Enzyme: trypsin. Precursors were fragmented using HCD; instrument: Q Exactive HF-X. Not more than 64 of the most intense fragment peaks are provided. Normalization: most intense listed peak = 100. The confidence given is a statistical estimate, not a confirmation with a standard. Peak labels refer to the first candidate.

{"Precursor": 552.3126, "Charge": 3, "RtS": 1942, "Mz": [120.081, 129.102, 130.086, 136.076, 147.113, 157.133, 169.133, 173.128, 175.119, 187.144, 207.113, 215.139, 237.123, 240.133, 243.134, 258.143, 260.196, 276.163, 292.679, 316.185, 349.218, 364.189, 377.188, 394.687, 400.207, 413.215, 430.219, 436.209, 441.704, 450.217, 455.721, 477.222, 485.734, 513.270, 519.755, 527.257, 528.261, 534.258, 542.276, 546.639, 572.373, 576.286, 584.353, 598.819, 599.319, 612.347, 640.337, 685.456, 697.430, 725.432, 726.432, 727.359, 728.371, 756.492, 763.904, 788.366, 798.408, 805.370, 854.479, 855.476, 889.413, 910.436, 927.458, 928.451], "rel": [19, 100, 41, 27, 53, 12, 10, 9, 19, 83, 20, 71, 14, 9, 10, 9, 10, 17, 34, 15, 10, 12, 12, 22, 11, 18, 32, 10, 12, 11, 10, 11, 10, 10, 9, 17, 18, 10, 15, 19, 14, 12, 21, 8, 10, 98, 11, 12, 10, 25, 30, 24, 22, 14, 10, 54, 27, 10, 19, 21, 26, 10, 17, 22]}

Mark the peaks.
{"y1": 147.113, "y2": 260.196, "y5": 572.373, "y6": 685.456, "y7": 756.492, "b2": 258.143, "b7++": 450.217, "b8++": 485.734, "b9++": 542.276, "b10++": 598.819, "y1-H2O": 129.102, "y1-NH3": 130.086, "b2-H2O": 240.133, "b7-NH3++": 441.704, "b8-NH3++": 477.222, "prec-NH3+++": 546.639, "b10++ isotope": 599.319}

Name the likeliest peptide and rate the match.
KERNQNEALLQAIK
Chance of being right: 0.99
Likely also present: AIRDGVIEASINHEK, charge 3, m/z 551.30; its peaks: y4 527.257, b6 612.347, y5 640.337, y7 798.408